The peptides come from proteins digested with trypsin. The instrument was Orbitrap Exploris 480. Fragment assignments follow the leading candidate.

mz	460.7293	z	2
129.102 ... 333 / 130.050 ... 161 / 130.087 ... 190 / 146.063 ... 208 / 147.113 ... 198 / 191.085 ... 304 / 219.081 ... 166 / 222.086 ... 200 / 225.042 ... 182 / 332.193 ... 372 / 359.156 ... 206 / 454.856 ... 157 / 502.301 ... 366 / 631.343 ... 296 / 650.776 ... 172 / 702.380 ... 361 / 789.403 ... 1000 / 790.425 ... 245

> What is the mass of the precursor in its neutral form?
Mass (neutral) 919.444 Da, computed as (m/z − 1.00728) × 2.

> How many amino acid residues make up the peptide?
9 amino acid residues.

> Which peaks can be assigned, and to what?
y1-H2O 129.102, y1-NH3 130.087, y1 147.113, a2 191.085, b2 219.081, y3 332.193, int. SAEA 359.156, y5 502.301, y6 631.343, y7 702.380, y8 789.403

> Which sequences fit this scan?
MSAEAVGQK (almost certain)

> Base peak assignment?
The identity of the m/z 789.403 peak is y8: the last 8 residues (SAEAVGQK), charge 1+.

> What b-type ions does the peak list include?
b2.